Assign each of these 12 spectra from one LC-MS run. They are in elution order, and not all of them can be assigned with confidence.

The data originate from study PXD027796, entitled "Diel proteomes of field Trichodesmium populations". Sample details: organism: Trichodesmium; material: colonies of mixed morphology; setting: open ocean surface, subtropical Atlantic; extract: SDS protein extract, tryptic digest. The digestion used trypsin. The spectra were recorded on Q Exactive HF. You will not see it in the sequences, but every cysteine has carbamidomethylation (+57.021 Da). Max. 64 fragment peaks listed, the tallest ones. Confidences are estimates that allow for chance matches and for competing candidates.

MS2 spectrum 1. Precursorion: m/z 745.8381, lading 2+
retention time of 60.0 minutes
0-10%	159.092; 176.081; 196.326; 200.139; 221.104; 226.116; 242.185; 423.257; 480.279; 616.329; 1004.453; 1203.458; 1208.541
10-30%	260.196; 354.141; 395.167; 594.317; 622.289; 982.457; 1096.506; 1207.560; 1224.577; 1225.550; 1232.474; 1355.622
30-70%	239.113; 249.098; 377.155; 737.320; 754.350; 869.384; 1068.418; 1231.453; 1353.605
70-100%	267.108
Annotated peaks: 260.196 (y2 +LK), 423.257 (y3 +Y), 480.279 (y4 +G), 594.317 (y6 +GG), 754.350 (y7 +C), 869.384 (y8 +D), 982.457 (y9 +I), 1096.506 (y10 +N), 1224.577 (y11 +Q), 1353.605 (y12 +E), 267.108 (b2 +HE), 395.167 (b3 +Q), 622.289 (b5 +NI), 737.320 (b6 +D), 1068.418 (b10), 242.185 (y2-H2O), 1207.560 (y11-NH3), 249.098 (b2-H2O), 377.155 (b3-H2O), 239.113 (a2)
Suggested sequence: HEQNIDCGGGYLK - 50%; else HEQNLDCGGGYIK - 50%
The I/L forms fit the peaks equally well.

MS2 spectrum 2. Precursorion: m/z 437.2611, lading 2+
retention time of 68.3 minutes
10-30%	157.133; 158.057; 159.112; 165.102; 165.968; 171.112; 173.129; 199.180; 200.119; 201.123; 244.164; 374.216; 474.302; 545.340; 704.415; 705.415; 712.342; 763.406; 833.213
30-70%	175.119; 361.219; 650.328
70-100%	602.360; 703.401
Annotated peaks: 175.119 (y1 +R), 361.219 (y3 +VS), 474.302 (y4 +I), 545.340 (y5 +A), 602.360 (y6 +G), 171.112 (b2 +GI), 244.164 (a3)
Suggested sequence: GITGAIVSR - 95%

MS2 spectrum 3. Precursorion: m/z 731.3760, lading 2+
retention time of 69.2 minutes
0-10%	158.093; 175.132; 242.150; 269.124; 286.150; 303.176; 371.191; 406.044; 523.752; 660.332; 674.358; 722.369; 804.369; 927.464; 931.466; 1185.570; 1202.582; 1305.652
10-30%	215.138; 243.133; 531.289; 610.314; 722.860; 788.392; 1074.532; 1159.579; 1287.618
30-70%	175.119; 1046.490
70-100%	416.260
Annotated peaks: none made
Suggested sequence: no confident match

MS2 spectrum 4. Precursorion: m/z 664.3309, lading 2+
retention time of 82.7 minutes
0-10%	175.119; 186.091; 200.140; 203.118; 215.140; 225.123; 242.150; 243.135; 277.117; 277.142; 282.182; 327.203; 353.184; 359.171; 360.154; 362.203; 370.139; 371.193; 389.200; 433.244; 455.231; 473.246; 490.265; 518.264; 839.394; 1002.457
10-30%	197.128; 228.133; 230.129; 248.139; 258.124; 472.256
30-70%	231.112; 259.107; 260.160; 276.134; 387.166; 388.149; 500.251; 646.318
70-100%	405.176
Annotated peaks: none made
Suggested sequence: no confident match
Several fragments fit a peptide of similar m/z: INVYYNEATGGK/2 at m/z 664.83, with 228.133 (b2), 327.203 (b3), 362.203 (y4), 490.265 (b4), 839.394 (y8), 1002.457 (y9)

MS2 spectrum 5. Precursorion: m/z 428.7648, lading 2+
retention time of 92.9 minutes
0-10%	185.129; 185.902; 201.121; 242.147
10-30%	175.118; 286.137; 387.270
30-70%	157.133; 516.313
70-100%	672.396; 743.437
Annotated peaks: 175.118 (y1 +R), 387.270 (y3 +VL), 516.313 (y4 +E), 672.396 (y6 +GV), 743.437 (y7 +A), 185.129 (b2 +IA), 242.147 (b3 +G), 157.133 (a2), 286.137 (internal GVE)
Suggested sequence: IAGVEVLR - 90%

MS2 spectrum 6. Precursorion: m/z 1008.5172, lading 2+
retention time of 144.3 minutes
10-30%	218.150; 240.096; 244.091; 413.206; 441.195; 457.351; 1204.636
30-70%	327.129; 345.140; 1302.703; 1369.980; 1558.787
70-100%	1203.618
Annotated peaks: 218.150 (y2 +AK), 1203.618 (y12), 1302.703 (y13 +V), 1558.787 (y15 +QQ), 244.091 (b2 +QD), 345.140 (b3 +T), 327.129 (b3-H2O), 441.195 (b4-NH3)
Suggested sequence: QDTIQQVEINATEAGSLAK - 90%

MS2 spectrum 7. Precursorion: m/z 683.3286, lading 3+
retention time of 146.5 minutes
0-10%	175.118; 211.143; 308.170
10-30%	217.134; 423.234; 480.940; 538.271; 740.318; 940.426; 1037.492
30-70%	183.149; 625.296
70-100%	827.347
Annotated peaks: 175.118 (y1 +R), 423.234 (y3 +FT), 538.271 (y4 +D), 625.296 (y5 +S), 740.318 (y6 +D), 827.347 (y7 +S), 940.426 (y8 +I), 1037.492 (y9 +P), 183.149 (internal PI-CO), 211.143 (internal PI), 308.170 (internal GHL)
Suggested sequence: GDPFVGHLSTPISDSDFTR - 90%

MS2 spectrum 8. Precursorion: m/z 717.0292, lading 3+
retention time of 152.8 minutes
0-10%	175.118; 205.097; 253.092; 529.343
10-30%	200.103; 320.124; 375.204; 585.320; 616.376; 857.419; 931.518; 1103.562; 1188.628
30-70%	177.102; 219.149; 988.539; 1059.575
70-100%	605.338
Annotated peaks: none made
Suggested sequence: no reliable match
Several fragments fit a peptide of similar m/z: FVQAGSEVSALLGR/2 at m/z 717.39, with 175.118 (y1), 375.204 (b3), 529.343 (y5), 616.376 (y6), 931.518 (y9), 988.539 (y10), 1059.575 (y11)

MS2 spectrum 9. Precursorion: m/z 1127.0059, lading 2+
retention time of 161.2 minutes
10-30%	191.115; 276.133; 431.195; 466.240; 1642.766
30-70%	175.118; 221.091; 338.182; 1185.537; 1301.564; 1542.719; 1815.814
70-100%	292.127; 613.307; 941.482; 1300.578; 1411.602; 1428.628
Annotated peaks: 175.118 (y1 +R), 338.182 (y2 +Y), 466.240 (y3 +Q), 613.307 (y4 +F), 941.482 (y7 +QTV), 1185.537 (y9 +ED), 1300.578 (y10 +D), 1428.628 (y11 +Q), 1642.766 (y13 +TI), 221.091 (b2 +YG), 292.127 (b3 +A), 1411.602 (y11-NH3), 276.133 (internal FQ)
Suggested sequence: YGAFGDTIQDEDQTVFQYR - 99%

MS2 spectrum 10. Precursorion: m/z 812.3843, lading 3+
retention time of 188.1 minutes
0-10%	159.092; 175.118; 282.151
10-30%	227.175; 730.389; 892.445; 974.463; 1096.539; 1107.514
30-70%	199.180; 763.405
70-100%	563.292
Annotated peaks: 175.118 (y1 +R), 563.292 (y4 +PYQ), 282.151 (y4 2+), 763.405 (y6 +TV), 892.445 (y7 +E), 1096.539 (y9 +GF), 227.175 (b2 +LL), 199.180 (a2)
Suggested sequence: LLDSEEYLDNFGFETVPYQR - 90%

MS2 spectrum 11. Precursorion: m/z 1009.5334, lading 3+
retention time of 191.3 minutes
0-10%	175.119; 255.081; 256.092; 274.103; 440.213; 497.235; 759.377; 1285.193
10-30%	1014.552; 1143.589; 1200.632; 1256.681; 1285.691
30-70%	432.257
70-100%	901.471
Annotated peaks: 175.119 (y1 +R), 432.257 (y4 +SGL), 901.471 (y9), 1014.552 (y10 +L), 1143.589 (y11 +E), 1256.681 (y12 +L), 1285.193 (y24 2+), 274.103 (b3 +EGS), 256.092 (b3-H2O), 440.213 (b5-H2O), 497.235 (b6-H2O), 1285.691 (y24 2+ isotope)
Suggested sequence: EGSLAGIVVGREPYLNDLELPSGLDSGLR - 90%

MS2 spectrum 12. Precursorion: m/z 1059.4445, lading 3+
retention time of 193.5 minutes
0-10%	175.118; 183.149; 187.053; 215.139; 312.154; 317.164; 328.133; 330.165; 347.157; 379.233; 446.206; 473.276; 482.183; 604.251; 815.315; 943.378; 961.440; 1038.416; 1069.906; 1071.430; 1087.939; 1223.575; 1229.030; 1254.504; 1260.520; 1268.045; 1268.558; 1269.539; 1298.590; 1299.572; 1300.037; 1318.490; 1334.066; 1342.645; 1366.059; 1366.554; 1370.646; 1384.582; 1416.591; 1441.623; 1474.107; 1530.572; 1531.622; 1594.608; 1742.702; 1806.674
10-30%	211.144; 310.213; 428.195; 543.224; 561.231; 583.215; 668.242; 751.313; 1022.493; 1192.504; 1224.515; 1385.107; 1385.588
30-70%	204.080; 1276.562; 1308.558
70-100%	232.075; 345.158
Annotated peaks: none made
Suggested sequence: not identified